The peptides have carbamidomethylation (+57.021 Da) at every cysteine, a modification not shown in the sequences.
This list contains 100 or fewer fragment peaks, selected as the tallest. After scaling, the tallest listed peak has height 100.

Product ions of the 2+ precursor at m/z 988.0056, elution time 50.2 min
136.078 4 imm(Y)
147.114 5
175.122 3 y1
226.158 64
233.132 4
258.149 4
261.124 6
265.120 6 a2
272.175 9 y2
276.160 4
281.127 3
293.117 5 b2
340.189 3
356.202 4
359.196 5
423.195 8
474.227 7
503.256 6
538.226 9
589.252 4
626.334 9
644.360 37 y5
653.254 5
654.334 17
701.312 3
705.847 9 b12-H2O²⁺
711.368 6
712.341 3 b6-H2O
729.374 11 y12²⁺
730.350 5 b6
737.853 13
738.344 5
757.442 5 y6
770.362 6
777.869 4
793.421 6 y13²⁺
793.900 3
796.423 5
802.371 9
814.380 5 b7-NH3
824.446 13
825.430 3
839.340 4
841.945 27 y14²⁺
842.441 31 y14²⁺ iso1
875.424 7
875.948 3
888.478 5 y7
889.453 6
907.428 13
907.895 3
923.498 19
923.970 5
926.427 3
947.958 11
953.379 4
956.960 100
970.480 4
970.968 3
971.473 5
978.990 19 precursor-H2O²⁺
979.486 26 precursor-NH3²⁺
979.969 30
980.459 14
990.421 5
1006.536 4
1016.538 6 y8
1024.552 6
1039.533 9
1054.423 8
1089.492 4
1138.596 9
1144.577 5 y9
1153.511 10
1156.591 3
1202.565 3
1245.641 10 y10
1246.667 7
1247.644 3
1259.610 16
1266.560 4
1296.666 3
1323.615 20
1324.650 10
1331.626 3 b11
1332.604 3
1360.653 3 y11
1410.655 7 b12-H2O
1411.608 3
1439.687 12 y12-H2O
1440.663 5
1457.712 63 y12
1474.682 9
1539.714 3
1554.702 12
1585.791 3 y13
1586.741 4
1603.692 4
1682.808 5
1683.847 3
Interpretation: EYPKPDTQQMIPFQPR (confident)
PTMs: none; Formula: C89H135N23O26S; Mass error: +15.0 ppm; Intensity explained: 34%; Backbone bonds with an ion: 12 of 15; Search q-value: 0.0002; Protein match: Cleavage stimulation factor subunit 3 (CSTF3, Q12996); Residues: 580-595; Species: Homo sapiens; Neutral mass: 1973.997 Da; Peptide ends: one end was not made by the enzyme; Residues the ladder does not order: E1-Y2, P12-Q14

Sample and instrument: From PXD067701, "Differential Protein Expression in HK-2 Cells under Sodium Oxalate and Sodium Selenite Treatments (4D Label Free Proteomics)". The specimen is from Homo sapiens. Experimental condition: strain: HK-2; material: cells. Proteins were subjected to digestion with trypsin. Instrument: Q Exactive; fragmentation: HCD.